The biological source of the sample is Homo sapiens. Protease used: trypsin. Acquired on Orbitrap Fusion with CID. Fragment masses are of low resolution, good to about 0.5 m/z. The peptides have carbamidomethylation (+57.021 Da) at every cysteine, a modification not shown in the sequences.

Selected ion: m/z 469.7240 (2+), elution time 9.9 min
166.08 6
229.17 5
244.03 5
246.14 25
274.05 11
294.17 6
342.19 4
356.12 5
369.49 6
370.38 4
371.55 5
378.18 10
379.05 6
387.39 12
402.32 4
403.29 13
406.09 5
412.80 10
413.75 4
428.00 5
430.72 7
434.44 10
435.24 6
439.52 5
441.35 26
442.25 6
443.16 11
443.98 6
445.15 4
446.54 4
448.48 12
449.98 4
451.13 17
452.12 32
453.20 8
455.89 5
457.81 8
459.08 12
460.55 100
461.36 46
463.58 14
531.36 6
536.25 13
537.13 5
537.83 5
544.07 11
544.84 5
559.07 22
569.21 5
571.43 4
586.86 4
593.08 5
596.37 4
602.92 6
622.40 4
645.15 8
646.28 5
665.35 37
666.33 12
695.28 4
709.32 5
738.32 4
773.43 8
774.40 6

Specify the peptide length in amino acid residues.
Peptide length = 8 residues.

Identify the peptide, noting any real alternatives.
CIEGGQKF
Estimated confidence: highly likely, 90%

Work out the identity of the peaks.
166.08 [y1], 246.14 [a2], 274.05 [b2], 294.17 [y2], 387.39 [b7 2+], 403.29 [b3], 460.55 [prec-H2O 2+], 536.25 [y5], 537.13 [y5 M+1], 645.15 [b6], 665.35 [y6], 666.33 [y6 M+1], 773.43 [b7]

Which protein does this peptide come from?
Pleckstrin (PLEK, P08567), residues 102 to 109.

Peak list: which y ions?
y1, y2, y5 and y6.

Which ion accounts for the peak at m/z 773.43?
It is b7 at m/z 773.43: the first 7 residues (CIEGGQK), charge 1+.

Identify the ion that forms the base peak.
m/z 460.55 = prec-H2O 2+; the whole peptide after loss of water.